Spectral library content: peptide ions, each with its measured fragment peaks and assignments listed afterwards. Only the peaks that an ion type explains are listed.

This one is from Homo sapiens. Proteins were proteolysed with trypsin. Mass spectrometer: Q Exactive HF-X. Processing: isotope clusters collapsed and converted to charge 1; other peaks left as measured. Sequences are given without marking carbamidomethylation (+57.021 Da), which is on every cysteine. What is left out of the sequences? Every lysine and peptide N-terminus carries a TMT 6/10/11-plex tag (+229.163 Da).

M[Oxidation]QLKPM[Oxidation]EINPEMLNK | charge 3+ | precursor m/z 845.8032
230.17 1000 intact tag
376.28 280 y1
441.27 98 b2-CH4SO
490.32 325 y2
554.35 86 b3-CH4SO
603.40 233 y3
734.45 263 y4
863.49 69 y5
911.61 437 b4-CH4SO
960.54 62 y6
975.61 139 b4
1057.56 57 y7-NH3
1074.58 154 y7
1187.67 55 y8
1284.74 245 b7-CH4SO
1397.83 101 b8-CH4SO
1496.80 131 y11-CH4SO
1511.87 257 b9-CH4SO
1737.97 76 b11-CH4SO
How sure: almost certain

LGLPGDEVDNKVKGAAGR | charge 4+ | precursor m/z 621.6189
102.06 26 immonium E
112.09 21 immonium R-NH3
158.09 17 y1-NH3
175.12 77 y1
230.17 296 intact tag
270.11 63 int. PGD
315.26 70 a1
343.26 85 b1
399.15 36 int. PGDE
400.28 220 b2
431.24 51 y5
485.37 134 a3
513.36 317 b3
613.25 23 int. PGDEVD
782.46 135 b6
887.56 47 y7
911.51 58 b7
1125.60 65 b9
1244.82 38 y8
1341.84 51 y9-NH3
1358.87 441 y9
1456.87 30 y10-NH3
1473.90 100 y10
1572.96 80 y11
1596.90 23 b11
1683.99 42 y12-H2O
1702.01 230 y12
1874.06 62 y14
1954.09 35 y15-NH3
1971.11 480 y15
2141.22 61 y17
2483.46 1000 precursor
How sure: almost certain

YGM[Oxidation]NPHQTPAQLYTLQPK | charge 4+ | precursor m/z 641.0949
101.07 210 immonium Q
110.07 749 immonium H
136.08 409 immonium Y
230.17 729 intact tag
237.17 83 y2++
297.16 137 int. PAQ
376.28 444 y1
473.33 1000 y2
583.38 98 y3-H2O
584.36 132 y3-NH3
647.34 111 b4-CH4SO
711.34 81 b4
881.45 73 b6-CH4SO
945.45 116 b6
1009.51 122 b7-CH4SO
1073.51 274 b7
1110.56 127 b8-CH4SO
1156.54 79 b8-H2O
1174.56 500 b8
1278.65 58 b10-CH4SO
1290.77 62 y9
1342.64 233 b10
1406.70 100 b11-CH4SO
1442.71 83 a11
1470.70 370 b11
1583.79 81 b12
How sure: almost certain

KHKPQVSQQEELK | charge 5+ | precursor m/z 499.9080
101.07 174 immonium Q
102.06 261 immonium E
110.07 316 immonium H
216.10 39 int. SQ
226.12 63 int. PQ
230.17 457 intact tag
376.28 953 y1
489.36 557 y2
559.43 39 a1
587.43 85 b1
600.39 77 y3-H2O
618.40 271 y3
696.49 51 a2
724.49 83 b2
747.45 65 y4
1053.75 183 a3
1081.75 604 b3
1278.86 353 a5
1306.86 1000 b5
1377.93 502 a6
1405.93 542 b6
1464.97 138 a7
1474.95 550 b7-H2O
1492.96 433 b7
1593.03 351 a8
1603.01 157 b8-H2O
1621.02 638 b8
1721.09 131 a9
1732.05 75 b9-NH3
1749.08 236 b9
1861.10 52 b10-NH3
1878.12 66 b10
How sure: almost certain